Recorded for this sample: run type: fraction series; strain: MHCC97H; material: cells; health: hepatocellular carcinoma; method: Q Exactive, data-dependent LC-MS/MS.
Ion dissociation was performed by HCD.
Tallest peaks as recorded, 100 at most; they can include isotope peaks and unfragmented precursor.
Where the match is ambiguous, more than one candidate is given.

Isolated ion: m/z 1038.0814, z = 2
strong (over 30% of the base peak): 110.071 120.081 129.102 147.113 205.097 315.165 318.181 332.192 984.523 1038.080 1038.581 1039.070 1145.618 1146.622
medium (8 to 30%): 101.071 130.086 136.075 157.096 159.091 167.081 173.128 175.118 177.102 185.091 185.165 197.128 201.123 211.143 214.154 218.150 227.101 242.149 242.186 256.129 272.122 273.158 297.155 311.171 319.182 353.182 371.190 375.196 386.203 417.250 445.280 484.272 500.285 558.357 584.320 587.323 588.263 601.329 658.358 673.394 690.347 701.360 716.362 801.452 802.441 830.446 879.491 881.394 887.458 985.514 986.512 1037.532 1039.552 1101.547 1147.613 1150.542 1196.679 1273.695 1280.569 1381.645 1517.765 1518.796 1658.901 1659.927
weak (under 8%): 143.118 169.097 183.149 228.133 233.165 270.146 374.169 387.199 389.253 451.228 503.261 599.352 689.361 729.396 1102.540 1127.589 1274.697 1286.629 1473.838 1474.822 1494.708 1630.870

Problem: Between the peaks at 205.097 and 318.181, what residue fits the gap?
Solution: The observed gap, 113.084, agrees with the residue mass of leucine or isoleucine (L/I), 113.084.

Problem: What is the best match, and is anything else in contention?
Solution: {"GFLVGGASLKPEFVDIINAK": "99%"}

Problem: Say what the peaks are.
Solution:
120.081	imm(F)
129.102	y(1)-H2O
130.086	y(1)-NH3
147.113	y(1)
157.096	VG internal
177.102	a(2)
201.123	y(2)-NH3
205.097	b(2)
218.150	y(2)
227.101	PE internal
228.133	IN internal
242.186	LK internal
315.165	y(3)-NH3
318.181	b(3)
319.182	b(3)+i
332.192	y(3)
374.169	PEF internal
389.253	a(4)
417.250	b(4)
445.280	y(4)
558.357	y(5)
584.320	b(7)-H2O
588.263	PEFVD internal
673.394	y(6)
689.361	b(8)
801.452	y(15)²⁺
802.441	b(9)
879.491	y(17)²⁺
1038.080	precursor²⁺
1038.581	precursor²⁺+i
1127.589	y(10)-H2O
1145.618	y(10)
1146.622	y(10)+i
1273.695	y(11)
1274.697	y(11)+i
1473.838	y(13)
1630.870	b(16)
1658.901	y(16)

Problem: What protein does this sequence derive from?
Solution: Triosephosphate isomerase (TPI1, P60174), residues 229 to 248.

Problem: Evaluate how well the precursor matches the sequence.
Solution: The theoretical m/z is 1038.0804, which gives an error of +0.9 ppm.

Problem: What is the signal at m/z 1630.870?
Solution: m/z 1630.870 = b(16); the first 16 residues (GFLVGGASLKPEFVDI), charge 1+.

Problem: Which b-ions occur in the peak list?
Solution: b2, b3, b4, b8, b9 and b16.